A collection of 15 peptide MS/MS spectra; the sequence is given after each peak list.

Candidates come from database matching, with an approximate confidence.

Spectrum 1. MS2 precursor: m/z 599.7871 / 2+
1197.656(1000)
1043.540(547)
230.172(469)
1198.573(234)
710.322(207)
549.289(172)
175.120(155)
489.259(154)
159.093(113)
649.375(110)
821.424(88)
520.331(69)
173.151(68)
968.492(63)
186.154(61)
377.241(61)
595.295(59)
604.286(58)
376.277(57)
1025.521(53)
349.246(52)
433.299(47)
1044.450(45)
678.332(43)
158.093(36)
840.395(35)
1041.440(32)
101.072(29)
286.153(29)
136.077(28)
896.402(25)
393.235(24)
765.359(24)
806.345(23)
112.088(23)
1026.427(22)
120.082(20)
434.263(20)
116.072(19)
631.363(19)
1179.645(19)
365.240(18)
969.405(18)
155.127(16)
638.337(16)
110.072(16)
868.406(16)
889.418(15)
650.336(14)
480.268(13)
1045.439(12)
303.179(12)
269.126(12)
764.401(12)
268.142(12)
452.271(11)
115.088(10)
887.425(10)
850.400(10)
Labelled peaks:
175.120	y(1) +R
303.179	y(2) +Q
489.259	y(3) +W
604.286	y(4) +D
806.345	y(6) +SD
393.235	b(1) +[TMT6plex]-Y
480.268	b(2) +S
595.295	b(3) +D
710.322	b(4) +D
896.402	b(5) +W
158.093	y(1)-NH3
286.153	y(2)-NH3
365.240	a(1)
452.271	a(2)
868.406	a(5)
1198.573	parent
101.072	immonium Q
112.088	immonium R-NH3
136.077	immonium Y
159.093	immonium W
230.172	cleaved tag
Rank 1: [TMT6plex]-YSDDWQR (prob. 99%)
Modified residues: a TMT 6/10/11-plex tag on the N-terminus; Matched intensity: 37%; Bond coverage: 6 of 6; Species: Cupriavidus necator

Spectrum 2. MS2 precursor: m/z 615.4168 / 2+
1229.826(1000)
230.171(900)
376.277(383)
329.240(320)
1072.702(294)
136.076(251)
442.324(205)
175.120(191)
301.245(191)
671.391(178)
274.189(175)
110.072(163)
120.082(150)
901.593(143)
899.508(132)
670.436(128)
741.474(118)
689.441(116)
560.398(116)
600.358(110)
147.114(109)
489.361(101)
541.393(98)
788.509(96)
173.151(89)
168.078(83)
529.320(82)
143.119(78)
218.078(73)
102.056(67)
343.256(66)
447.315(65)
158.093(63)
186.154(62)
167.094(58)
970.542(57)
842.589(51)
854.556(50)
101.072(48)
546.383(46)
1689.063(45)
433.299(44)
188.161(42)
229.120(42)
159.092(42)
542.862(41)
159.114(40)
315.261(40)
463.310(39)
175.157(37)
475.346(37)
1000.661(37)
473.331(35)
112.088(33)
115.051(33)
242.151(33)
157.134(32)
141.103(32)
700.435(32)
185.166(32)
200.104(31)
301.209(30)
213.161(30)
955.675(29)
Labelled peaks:
376.277	y(1) +K[TMT6plex]
489.361	y(2) +I
560.398	y(3) +A
689.441	y(4) +E
788.509	y(5) +V
901.593	y(6) +L
329.240	b(1) +[TMT6plex]-V
442.324	b(2) +L
541.393	b(3) +V
670.436	b(4) +E
741.474	b(5) +A
854.556	b(6) +I
301.245	a(1)
1229.826	parent
102.056	immonium E
230.171	cleaved tag
Rank 1: [TMT6plex]-VLVEAIK[TMT6plex] (prob. 99%)
Modified residues: a TMT 6/10/11-plex tag on the N-terminus and a TMT 6/10/11-plex tag on K7; Matched intensity: 53%; Bond coverage: 6 of 6; Species: Cupriavidus necator

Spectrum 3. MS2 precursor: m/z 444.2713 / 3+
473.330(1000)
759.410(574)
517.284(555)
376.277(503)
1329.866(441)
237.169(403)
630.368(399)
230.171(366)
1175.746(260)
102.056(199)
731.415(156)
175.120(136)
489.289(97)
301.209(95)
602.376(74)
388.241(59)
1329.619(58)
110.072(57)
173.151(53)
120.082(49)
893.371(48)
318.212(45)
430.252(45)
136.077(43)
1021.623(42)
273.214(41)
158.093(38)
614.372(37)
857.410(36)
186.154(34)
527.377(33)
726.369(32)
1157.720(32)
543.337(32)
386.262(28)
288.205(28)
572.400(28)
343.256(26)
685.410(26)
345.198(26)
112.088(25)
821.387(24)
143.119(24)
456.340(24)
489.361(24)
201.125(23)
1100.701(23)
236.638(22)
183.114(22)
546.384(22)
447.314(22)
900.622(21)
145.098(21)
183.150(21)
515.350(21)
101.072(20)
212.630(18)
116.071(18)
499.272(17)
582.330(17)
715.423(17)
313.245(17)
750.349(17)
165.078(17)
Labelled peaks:
376.277	y(1) +K[TMT6plex]
473.330	y(2) +P
237.169	y(2) 2+
572.400	y(3) +V
301.209	b(1) +[TMT6plex]-A
388.241	b(2) +S
517.284	b(3) +E
630.368	b(4) +L
759.410	b(5) +E
499.272	b(3)-H2O
273.214	a(1)
489.289	a(3)
602.376	a(4)
731.415	a(5)
102.056	immonium E
230.171	cleaved tag
Rank 1: [TMT6plex]-ASELEVPK[TMT6plex] (prob. 99%)
Modified residues: a TMT 6/10/11-plex tag on the N-terminus and a TMT 6/10/11-plex tag on K8; Matched intensity: 68%; Bond coverage: 7 of 7; Species: Cupriavidus necator

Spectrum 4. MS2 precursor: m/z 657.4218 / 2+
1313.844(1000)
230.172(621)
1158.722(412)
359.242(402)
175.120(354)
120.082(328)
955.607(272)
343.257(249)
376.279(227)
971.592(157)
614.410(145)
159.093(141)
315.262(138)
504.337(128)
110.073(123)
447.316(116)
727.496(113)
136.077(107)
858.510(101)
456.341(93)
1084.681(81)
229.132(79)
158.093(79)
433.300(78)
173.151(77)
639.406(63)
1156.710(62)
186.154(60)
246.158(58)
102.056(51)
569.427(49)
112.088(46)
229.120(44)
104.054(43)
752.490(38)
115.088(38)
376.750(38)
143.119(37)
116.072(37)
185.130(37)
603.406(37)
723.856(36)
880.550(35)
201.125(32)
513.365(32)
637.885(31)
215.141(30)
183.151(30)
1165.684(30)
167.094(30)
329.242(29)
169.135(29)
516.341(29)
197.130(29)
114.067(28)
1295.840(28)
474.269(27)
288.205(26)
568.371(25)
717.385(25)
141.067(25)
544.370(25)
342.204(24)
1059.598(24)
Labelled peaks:
175.120	y(1) +R
246.158	y(2) +A
359.242	y(3) +I
474.269	y(4) +D
858.510	y(8)
971.592	y(9) +L
343.257	b(1) +[TMT6plex]-L
456.341	b(2) +L
513.365	b(3) +G
614.410	b(4) +T
727.496	b(5) +L
955.607	b(7) +ID
158.093	y(1)-NH3
229.132	y(2)-NH3
315.262	a(1)
1313.844	parent
342.204	LID internal
112.088	immonium R-NH3
230.172	cleaved tag
Rank 1: [TMT6plex]-LLGTLIDIAR (prob. 99%)
Modified residues: a TMT 6/10/11-plex tag on the N-terminus; Matched intensity: 57%; Bond coverage: 9 of 9; Species: Cupriavidus necator

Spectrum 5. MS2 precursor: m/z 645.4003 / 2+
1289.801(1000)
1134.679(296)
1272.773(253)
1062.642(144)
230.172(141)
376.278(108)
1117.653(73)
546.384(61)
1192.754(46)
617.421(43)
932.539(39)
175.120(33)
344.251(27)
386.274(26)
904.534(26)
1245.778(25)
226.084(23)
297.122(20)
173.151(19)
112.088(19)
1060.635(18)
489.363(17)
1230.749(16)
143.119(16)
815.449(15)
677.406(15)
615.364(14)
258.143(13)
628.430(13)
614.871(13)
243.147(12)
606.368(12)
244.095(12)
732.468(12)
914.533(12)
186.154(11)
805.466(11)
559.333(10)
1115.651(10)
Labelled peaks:
376.278	y(1) +K[TMT6plex]
606.368	y(3) +TE
677.406	y(4) +A
805.466	y(5) +Q
904.534	y(6) +V
386.274	b(1) +[TMT6plex]-R
914.533	b(6)
1289.801	parent
112.088	immonium R-NH3
230.172	cleaved tag
Rank 1: [TMT6plex]-RVQATEK[TMT6plex] (prob. 90%)
Modified residues: a TMT 6/10/11-plex tag on the N-terminus and a TMT 6/10/11-plex tag on K7; Matched intensity: 51%; Bond coverage: 5 of 6; Species: Cupriavidus necator

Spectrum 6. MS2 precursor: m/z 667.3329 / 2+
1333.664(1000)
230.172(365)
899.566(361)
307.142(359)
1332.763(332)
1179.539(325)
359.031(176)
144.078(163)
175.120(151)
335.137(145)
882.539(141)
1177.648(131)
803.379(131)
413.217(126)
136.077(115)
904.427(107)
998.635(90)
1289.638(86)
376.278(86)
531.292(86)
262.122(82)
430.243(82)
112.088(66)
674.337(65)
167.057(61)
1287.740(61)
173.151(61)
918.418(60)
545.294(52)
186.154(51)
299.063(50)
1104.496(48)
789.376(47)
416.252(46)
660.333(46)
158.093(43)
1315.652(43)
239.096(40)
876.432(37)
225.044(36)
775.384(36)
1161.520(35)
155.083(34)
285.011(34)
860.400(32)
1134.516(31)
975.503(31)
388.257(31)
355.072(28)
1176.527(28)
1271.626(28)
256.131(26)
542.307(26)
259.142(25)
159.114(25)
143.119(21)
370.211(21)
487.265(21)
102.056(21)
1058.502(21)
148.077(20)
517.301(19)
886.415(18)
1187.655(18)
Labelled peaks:
175.120	y(1) +R
430.243	y(4) +PGT
531.292	y(5) +T
660.333	y(6) +E
789.376	y(7) +E
918.418	y(8) +E
416.252	b(1) +[TMT6plex]-W
545.294	b(2) +E
674.337	b(3) +E
803.379	b(4) +E
904.427	b(5) +T
1058.502	b(7) +PG
158.093	y(1)-NH3
259.142	y(2)-NH3
413.217	y(4)-NH3
886.415	b(5)-H2O
388.257	a(1)
517.301	a(2)
775.384	a(4)
876.432	a(5)
1333.664	parent
102.056	immonium E
112.088	immonium R-NH3
230.172	cleaved tag
Rank 1: [TMT6plex]-WEEETPGTR (prob. 99%)
Modified residues: a TMT 6/10/11-plex tag on the N-terminus; Matched intensity: 43%; Bond coverage: 7 of 8

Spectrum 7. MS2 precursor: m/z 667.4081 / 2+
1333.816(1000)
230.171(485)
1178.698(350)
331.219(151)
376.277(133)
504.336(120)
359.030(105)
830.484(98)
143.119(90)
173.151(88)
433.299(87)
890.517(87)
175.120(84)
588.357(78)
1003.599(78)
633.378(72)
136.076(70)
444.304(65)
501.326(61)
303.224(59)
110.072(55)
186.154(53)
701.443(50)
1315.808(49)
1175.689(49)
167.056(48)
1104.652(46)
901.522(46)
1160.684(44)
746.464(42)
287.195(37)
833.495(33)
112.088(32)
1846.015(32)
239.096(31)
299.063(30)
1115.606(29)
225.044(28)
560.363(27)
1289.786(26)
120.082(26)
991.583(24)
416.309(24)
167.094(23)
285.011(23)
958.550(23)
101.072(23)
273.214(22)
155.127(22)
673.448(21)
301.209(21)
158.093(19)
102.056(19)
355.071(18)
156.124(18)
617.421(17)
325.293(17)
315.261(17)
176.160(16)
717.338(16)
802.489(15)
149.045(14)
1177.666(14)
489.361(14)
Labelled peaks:
376.277	y(1) +K[TMT6plex]
433.299	y(2) +G
504.336	y(3) +A
633.378	y(4) +E
746.464	y(5) +L
833.495	y(6) +S
890.517	y(7) +G
1003.599	y(8) +L
331.219	b(1) +[TMT6plex]-T
444.304	b(2) +L
501.326	b(3) +G
588.357	b(4) +S
701.443	b(5) +L
830.484	b(6) +E
901.522	b(7) +A
958.550	b(8) +G
303.224	a(1)
416.309	a(2)
560.363	a(4)
673.448	a(5)
802.489	a(6)
1333.816	parent
102.056	immonium E
230.171	cleaved tag
Rank 1: [TMT6plex]-TLGSLEAGK[TMT6plex] (prob. 99%)
Modified residues: a TMT 6/10/11-plex tag on the N-terminus and a TMT 6/10/11-plex tag on K9; Matched intensity: 62%; Bond coverage: 8 of 8

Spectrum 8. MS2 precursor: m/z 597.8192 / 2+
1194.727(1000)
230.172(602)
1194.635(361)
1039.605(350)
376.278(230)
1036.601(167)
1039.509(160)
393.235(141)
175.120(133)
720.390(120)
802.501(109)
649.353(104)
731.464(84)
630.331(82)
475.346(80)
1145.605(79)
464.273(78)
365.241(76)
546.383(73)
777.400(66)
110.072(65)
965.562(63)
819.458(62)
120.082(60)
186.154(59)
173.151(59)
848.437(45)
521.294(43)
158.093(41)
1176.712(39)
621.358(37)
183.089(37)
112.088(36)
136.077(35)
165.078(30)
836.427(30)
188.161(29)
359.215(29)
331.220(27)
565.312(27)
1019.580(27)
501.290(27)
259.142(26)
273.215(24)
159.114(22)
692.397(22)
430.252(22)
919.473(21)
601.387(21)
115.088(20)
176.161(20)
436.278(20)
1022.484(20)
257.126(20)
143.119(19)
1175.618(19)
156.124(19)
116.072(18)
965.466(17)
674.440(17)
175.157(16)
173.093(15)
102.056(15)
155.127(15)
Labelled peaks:
175.120	y(1) +R
565.312	y(5)
836.427	y(8) +AAE
359.215	b(1) +[TMT6plex]-E
430.252	b(2) +A
501.290	b(3) +A
630.331	b(4) +E
777.400	b(5) +F
848.437	b(6) +A
919.473	b(7) +A
158.093	y(1)-NH3
259.142	y(2)-NH3
331.220	a(1)
1194.635	parent
102.056	immonium E
112.088	immonium R-NH3
120.082	immonium F
230.172	cleaved tag
Rank 1: [TMT6plex]-EAAEFAATR (prob. 90%)
Modified residues: a TMT 6/10/11-plex tag on the N-terminus; Matched intensity: 30%; Bond coverage: 8 of 8; Species: Cupriavidus necator

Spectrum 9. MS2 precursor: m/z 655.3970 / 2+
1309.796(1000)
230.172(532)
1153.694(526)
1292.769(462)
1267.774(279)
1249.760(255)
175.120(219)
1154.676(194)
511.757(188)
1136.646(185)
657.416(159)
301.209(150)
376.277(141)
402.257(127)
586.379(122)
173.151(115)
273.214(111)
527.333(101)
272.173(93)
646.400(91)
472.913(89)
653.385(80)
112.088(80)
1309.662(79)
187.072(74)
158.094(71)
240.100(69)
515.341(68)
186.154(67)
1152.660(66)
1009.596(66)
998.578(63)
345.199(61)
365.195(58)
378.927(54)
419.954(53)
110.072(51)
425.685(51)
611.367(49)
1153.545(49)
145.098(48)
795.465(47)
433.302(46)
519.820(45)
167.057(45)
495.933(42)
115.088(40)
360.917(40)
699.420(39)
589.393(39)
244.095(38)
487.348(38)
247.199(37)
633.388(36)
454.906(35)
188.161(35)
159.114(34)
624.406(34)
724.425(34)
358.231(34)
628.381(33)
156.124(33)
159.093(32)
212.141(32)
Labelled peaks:
175.120	y(1) +R
272.173	y(2) +P
653.385	y(6)
724.425	y(7) +A
795.465	y(8) +A
1009.596	y(10) +TI
301.209	b(1) +[TMT6plex]-A
402.257	b(2) +T
515.341	b(3) +I
586.379	b(4) +A
657.416	b(5) +A
519.820	b(9) 2+
158.094	y(1)-NH3
273.214	a(1)
487.348	a(3)
646.400	parent-H2O 2+
1309.796	parent
112.088	immonium R-NH3
230.172	cleaved tag
Rank 1: [TMT6plex]-ATIAAPGARPR (prob. 99%)
Modified residues: a TMT 6/10/11-plex tag on the N-terminus; Matched intensity: 43%; Bond coverage: 7 of 10; Species: Cupriavidus necator

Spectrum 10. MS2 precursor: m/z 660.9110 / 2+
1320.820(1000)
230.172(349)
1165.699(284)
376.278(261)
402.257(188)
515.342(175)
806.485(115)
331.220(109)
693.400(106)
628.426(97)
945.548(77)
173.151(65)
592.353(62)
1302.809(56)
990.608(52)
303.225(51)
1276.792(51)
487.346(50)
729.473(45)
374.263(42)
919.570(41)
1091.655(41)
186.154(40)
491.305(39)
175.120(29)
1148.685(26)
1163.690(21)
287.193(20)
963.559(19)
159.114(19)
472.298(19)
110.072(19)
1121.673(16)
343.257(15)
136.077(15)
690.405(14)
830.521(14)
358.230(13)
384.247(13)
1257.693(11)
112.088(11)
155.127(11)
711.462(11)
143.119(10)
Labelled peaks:
376.278	y(1) +K[TMT6plex]
491.305	y(2) +D
592.353	y(3) +T
693.400	y(4) +T
806.485	y(5) +L
919.570	y(6) +I
990.608	y(7) +A
331.220	b(1) +[TMT6plex]-T
402.257	b(2) +A
515.342	b(3) +I
628.426	b(4) +L
729.473	b(5) +T
830.521	b(6) +T
945.548	b(7) +D
384.247	b(2)-H2O
711.462	b(5)-H2O
303.225	a(1)
374.263	a(2)
487.346	a(3)
1320.820	parent
230.172	cleaved tag
Rank 1: [TMT6plex]-TAILTTDK[TMT6plex] (prob. 99%)
Modified residues: a TMT 6/10/11-plex tag on the N-terminus and a TMT 6/10/11-plex tag on K8; Matched intensity: 78%; Bond coverage: 7 of 7; Species: Cupriavidus necator

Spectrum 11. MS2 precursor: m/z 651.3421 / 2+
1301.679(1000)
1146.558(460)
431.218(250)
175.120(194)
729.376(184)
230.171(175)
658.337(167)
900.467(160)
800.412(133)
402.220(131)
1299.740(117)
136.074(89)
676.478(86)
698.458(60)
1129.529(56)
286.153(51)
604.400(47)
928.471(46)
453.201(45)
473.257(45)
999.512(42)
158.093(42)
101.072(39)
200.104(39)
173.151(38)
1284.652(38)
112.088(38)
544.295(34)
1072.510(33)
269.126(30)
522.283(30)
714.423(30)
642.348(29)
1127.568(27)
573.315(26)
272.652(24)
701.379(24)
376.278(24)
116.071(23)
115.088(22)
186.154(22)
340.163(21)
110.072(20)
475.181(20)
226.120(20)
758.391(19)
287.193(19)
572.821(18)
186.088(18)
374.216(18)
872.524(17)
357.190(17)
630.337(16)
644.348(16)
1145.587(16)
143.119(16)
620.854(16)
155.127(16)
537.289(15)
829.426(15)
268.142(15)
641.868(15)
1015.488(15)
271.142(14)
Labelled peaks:
175.120	y(1) +R
374.216	y(3) +AQ
573.315	y(5) +AQ
644.348	y(6) +A
758.391	y(7) +N
829.426	y(8) +A
900.467	y(9) +A
1015.488	y(10) +D
287.193	b(1) +[TMT6plex]-G
402.220	b(2) +D
473.257	b(3) +A
544.295	b(4) +A
658.337	b(5) +N
729.376	b(6) +A
800.412	b(7) +A
928.471	b(8) +Q
999.512	b(9) +A
1127.568	b(10) +Q
158.093	y(1)-NH3
286.153	y(2)-NH3
357.190	y(3)-NH3
701.379	a(6)
1301.679	parent
271.142	AAQ internal
101.072	immonium Q
112.088	immonium R-NH3
230.171	cleaved tag
Rank 1: [TMT6plex]-GDAANAAQAQR (prob. 99%)
Modified residues: a TMT 6/10/11-plex tag on the N-terminus; Matched intensity: 59%; Bond coverage: 10 of 10; Species: Cupriavidus necator

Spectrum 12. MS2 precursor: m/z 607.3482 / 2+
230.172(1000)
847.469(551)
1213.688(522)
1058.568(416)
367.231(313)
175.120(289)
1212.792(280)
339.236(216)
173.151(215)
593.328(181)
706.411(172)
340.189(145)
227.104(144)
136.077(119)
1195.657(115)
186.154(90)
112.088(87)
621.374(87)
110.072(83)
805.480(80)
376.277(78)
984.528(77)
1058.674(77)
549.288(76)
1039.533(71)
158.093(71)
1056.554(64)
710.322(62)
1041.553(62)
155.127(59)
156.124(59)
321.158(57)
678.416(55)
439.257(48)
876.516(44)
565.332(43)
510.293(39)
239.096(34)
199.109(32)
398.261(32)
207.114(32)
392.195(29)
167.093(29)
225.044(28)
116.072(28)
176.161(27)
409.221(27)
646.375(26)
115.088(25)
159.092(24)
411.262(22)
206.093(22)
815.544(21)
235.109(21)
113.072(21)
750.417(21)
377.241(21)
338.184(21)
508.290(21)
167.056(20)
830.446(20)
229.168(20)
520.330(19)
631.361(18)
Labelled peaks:
175.120	y(1) +R
338.184	y(2) +Y
409.221	y(3) +A
508.290	y(4) +V
621.374	y(5) +I
750.417	y(6) +E
847.469	y(7) +P
367.231	b(1) +[TMT6plex]-H
593.328	b(3) +PE
706.411	b(4) +I
805.480	b(5) +V
876.516	b(6) +A
158.093	y(1)-NH3
321.158	y(2)-NH3
392.195	y(3)-NH3
830.446	y(7)-NH3
339.236	a(1)
565.332	a(3)
678.416	a(4)
1213.688	parent
340.189	PEI internal
439.257	PEIV internal
510.293	PEIVA internal
110.072	immonium H
112.088	immonium R-NH3
136.077	immonium Y
230.172	cleaved tag
Rank 1: [TMT6plex]-HPEIVAYR (prob. 99%)
Modified residues: a TMT 6/10/11-plex tag on the N-terminus; Matched intensity: 64%; Bond coverage: 7 of 7; Species: Cupriavidus necator

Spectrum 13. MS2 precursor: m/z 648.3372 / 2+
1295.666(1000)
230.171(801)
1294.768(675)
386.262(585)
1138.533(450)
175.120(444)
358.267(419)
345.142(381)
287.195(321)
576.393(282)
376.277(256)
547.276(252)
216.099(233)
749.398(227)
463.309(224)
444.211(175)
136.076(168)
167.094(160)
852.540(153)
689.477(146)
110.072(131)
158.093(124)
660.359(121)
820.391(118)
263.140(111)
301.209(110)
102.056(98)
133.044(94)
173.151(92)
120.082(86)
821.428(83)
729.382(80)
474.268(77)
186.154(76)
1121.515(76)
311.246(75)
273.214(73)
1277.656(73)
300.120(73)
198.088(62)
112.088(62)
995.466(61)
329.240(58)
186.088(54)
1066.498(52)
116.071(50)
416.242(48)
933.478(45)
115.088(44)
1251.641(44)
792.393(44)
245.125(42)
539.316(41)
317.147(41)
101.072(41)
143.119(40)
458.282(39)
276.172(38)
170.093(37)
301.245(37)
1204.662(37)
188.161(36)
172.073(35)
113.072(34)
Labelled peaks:
175.120	y(1) +R
749.398	y(6)
995.466	y(8) +MD
301.209	b(1) +[TMT6plex]-A
547.276	b(3) +MD
660.359	b(4) +L
820.391	b(5) +C[Carbamidomethyl]
933.478	b(6) +L
158.093	y(1)-NH3
245.125	y(2)-NH3
273.214	a(1)
792.393	a(5)
1295.666	parent
112.088	immonium R-NH3
133.044	immonium C(cam)
230.171	cleaved tag
Rank 1: [TMT6plex]-AMDLC[Carbamidomethyl]LTSR (prob. 99%)
Modified residues: a TMT 6/10/11-plex tag on the N-terminus and carbamidomethylation on C5; Matched intensity: 35%; Bond coverage: 6 of 8; Species: Cupriavidus necator

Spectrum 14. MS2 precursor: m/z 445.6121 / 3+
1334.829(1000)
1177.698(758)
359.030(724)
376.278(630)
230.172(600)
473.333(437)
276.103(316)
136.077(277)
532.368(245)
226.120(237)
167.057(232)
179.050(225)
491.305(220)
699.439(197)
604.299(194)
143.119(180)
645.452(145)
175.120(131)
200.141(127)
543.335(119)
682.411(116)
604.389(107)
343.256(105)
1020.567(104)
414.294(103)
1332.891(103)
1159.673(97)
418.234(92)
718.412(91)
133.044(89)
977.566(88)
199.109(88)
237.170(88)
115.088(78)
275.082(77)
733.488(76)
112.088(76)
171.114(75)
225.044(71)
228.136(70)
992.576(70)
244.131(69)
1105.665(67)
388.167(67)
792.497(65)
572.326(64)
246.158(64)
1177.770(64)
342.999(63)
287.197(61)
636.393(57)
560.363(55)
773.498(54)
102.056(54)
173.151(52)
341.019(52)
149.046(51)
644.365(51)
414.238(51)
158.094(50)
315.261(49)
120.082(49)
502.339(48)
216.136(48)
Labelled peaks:
376.278	y(1) +K[TMT6plex]
473.333	y(2) +P
237.170	y(2) 2+
636.393	y(3) +Y
792.497	y(4) +R
992.576	y(6) +AE
343.256	b(1) +[TMT6plex]-I
414.294	b(2) +A
543.335	b(3) +E
699.439	b(4) +R
682.411	b(4)-NH3
315.261	a(1)
1334.829	parent
102.056	immonium E
112.088	immonium R-NH3
136.077	immonium Y
230.172	cleaved tag
Rank 1: [TMT6plex]-IAERYPK[TMT6plex] (prob. 99%)
Modified residues: a TMT 6/10/11-plex tag on the N-terminus and a TMT 6/10/11-plex tag on K7; Matched intensity: 40%; Bond coverage: 6 of 6; Species: Cupriavidus necator

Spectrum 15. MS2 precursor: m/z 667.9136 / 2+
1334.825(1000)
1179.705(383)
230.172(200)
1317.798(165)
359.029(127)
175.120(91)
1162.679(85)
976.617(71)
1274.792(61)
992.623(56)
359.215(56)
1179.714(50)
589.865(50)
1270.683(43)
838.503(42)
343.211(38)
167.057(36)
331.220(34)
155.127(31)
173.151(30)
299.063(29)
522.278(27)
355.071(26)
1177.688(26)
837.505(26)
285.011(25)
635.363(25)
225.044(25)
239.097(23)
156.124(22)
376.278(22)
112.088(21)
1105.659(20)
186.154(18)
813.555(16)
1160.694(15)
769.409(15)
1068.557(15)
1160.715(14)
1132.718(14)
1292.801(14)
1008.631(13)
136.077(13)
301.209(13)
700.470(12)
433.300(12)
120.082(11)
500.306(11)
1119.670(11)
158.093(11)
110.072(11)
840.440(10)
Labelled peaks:
175.120	y(1) +R
343.211	y(3) +PA
700.470	y(4) +K[TMT6plex]
813.555	y(5) +L
976.617	y(6) +Y
359.215	b(1) +[TMT6plex]-E
522.278	b(2) +Y
635.363	b(3) +L
992.623	b(4) +K[TMT6plex]
1160.715	b(6) +PA
158.093	y(1)-NH3
331.220	a(1)
1132.718	a(6)
1334.825	parent
112.088	immonium R-NH3
136.077	immonium Y
230.172	cleaved tag
Rank 1: [TMT6plex]-EYLK[TMT6plex]PAR (prob. 90%)
Modified residues: a TMT 6/10/11-plex tag on the N-terminus and a TMT 6/10/11-plex tag on K4; Matched intensity: 53%; Bond coverage: 5 of 6; Species: Cupriavidus necator

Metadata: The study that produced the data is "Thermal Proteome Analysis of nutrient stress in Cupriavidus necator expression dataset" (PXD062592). In terms of species, the sample is from Cupriavidus necator H16. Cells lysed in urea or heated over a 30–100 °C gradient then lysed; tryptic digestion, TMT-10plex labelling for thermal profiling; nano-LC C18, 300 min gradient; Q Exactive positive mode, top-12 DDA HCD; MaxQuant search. Enzyme: trypsin. The peptides were measured on Q Exactive. The peak lists were processed by MaxQuant, which moves fragments of known charge to their 1+ m/z.